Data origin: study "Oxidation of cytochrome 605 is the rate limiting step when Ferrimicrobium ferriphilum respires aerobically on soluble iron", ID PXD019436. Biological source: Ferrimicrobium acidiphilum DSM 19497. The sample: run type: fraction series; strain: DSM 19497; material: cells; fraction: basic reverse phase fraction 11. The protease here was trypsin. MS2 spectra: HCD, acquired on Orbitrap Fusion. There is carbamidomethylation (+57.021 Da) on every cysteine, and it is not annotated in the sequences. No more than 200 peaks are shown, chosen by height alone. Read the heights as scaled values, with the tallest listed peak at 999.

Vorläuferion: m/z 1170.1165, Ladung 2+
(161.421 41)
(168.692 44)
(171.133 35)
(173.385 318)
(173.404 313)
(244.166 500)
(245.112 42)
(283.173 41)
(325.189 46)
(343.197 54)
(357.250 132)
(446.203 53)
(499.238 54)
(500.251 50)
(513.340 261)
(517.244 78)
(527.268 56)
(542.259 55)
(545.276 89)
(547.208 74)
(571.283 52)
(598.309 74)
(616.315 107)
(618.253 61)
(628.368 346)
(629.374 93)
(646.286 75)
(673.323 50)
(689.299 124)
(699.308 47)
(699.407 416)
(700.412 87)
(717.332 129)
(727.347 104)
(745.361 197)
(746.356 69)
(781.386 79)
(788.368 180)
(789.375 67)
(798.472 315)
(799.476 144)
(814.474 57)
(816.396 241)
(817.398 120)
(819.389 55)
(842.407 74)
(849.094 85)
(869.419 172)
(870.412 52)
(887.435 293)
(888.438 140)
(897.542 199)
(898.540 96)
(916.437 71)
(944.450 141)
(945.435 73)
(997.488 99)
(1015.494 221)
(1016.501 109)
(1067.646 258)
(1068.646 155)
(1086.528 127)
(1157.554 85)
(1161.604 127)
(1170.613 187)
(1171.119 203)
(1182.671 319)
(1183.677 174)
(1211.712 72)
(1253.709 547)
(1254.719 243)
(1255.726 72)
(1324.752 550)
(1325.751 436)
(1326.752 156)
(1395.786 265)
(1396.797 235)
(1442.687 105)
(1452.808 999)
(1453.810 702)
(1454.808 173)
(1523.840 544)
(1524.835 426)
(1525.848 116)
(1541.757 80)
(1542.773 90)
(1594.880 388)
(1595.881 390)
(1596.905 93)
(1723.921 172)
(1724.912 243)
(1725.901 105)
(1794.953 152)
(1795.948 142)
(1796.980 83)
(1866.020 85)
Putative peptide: VVGSMAAEAAGAAAN[+0.9840]GLVVAN[+0.9840]GVIPK
Estimated probability: 0.99
Modifications: deamidation on N15 and deamidation on N21
Molecular formula: C101H171N27O34S
Mass error: -0.8 ppm
Bonds covered: 19 of 25
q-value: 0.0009
Source protein: NMT1/THI5 like protein (FEAC_16880, A0A0D8FTJ8)
Precursor neutral mass: 2338.218 Da
Residues the ladder does not order: V1-S4, G16-L17, G22-V23, P25-K26
Annotated peaks:
244.166  y(2)+
325.189  b(4)-H2O+
343.197  b(4)+
357.250  y(3)+
513.340  y(5)+
527.268  b(6)-H2O+
545.276  b(6)+
598.309  b(7)-H2O+
616.315  b(7)+
628.368  y(6)+
629.374  y(6)+ M+1
699.407  y(7)+
700.412  y(7)+ M+1
727.347  b(8)-H2O+
745.361  b(8)+
798.472  y(8)+
799.476  y(8)+ M+1
816.396  b(9)+
817.398  b(9)+ M+1
869.419  b(10)-H2O+
887.435  b(10)+
888.438  b(10)+ M+1
897.542  y(9)+
898.540  y(9)+ M+1
944.450  b(11)+
997.488  b(12)-H2O+
1015.494  b(12)+
1016.501  b(12)+ M+1
1067.646  y(11)+
1068.646  y(11)+ M+1
1086.528  b(13)+
1157.554  b(14)+
1161.604  parent-NH3++
1182.671  y(12)+
1183.677  y(12)+ M+1
1253.709  y(13)+
1254.719  y(13)+ M+1
1255.726  y(13)+ M+2
1324.752  y(14)+
1325.751  y(14)+ M+1
1326.752  y(14)+ M+2
1395.786  y(15)+
1396.797  y(15)+ M+1
1442.687  b(17)+
1452.808  y(16)+
1453.810  y(16)+ M+1
1454.808  y(16)+ M+2
1523.840  y(17)+
1524.835  y(17)+ M+1
1525.848  y(17)+ M+2
1541.757  b(18)+
1542.773  b(18)+ M+1
1594.880  y(18)+
1595.881  y(18)+ M+1
1723.921  y(19)+
1724.912  y(19)+ M+1
1794.953  y(20)+
1795.948  y(20)+ M+1
1866.020  y(21)+